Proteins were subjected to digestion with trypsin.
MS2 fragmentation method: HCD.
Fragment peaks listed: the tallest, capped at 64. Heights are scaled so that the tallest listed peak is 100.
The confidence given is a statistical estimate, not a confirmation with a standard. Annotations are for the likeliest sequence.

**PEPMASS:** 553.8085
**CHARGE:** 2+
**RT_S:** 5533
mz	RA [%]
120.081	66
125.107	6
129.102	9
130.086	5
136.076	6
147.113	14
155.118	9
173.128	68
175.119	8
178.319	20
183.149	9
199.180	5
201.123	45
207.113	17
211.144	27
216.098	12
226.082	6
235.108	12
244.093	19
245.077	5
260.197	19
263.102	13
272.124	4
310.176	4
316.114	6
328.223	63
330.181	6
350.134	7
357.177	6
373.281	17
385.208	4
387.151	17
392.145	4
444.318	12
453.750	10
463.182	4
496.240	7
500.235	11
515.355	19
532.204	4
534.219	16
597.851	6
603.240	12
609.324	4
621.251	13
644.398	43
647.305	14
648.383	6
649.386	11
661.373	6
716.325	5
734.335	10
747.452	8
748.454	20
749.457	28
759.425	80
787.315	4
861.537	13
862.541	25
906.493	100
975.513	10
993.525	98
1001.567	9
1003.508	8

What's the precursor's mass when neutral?
Neutral mass: 1105.602 Da; formula: (m/z − 1.00728) × 2.

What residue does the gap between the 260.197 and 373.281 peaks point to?
The spacing of 113.084 matches leucine or isoleucine (L/I), whose residue mass is 113.084.

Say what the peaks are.
147.113 y1 +K; 260.197 y2 +L; 373.281 y3 +I; 444.318 y4 +A; 515.355 y5 +A; 644.398 y6 +E; 759.425 y7 +D; 906.493 y8 +F; 453.750 y8(2+); 993.525 y9 +S; 201.123 b2 +LS; 734.335 b7; 129.102 y1-H2O; 130.086 y1-NH3; 975.513 y9-H2O; 330.181 b3-H2O; 716.325 b7-H2O; 173.128 a2; 207.113 internal SF-CO; 235.108 internal SF; 245.077 internal DE; 263.102 internal FD; 272.124 internal EAA; 316.114 internal DEA; 350.134 internal SFD; 385.208 internal EAAI; 387.151 internal DEAA; 392.145 internal FDE; 463.182 internal FDEA; 120.081 imm. F

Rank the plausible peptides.
LSFDEAAILK
Assignment confidence: firm
Also possible: -

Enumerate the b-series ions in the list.
b2 and b7.

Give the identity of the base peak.
m/z: 906.493 | Ion: y8 | Description: the last 8 residues (FDEAAILK), charge 1+